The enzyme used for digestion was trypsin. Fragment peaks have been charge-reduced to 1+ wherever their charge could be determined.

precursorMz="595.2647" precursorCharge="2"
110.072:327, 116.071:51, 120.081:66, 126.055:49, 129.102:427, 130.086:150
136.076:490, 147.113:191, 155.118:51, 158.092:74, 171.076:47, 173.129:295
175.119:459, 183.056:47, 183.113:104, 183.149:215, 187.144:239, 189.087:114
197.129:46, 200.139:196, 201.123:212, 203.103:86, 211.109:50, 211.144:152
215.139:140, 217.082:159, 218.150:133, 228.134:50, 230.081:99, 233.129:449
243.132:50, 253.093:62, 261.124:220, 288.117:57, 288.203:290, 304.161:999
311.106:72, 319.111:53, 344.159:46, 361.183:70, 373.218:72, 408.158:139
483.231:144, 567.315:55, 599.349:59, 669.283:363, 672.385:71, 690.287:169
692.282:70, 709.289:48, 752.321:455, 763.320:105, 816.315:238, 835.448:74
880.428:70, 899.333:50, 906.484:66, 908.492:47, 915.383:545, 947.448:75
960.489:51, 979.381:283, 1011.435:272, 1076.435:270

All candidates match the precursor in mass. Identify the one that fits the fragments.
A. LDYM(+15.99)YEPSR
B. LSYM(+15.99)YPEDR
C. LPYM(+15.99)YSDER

Candidate C: LPYM(+15.99)YSDER.

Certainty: near certain
Fragment ions: 175.119 (y1), 304.161 (y2), 669.283 (y5), 816.315 (y6), 979.381 (y7), 1076.435 (y8), 211.144 (b2), 158.092 (y1-NH3), 752.321 (y6-CH4SO), 915.383 (y7-CH4SO), 183.149 (a2), 408.158 (int PYM(+15.99)), 136.076 (imm. Y)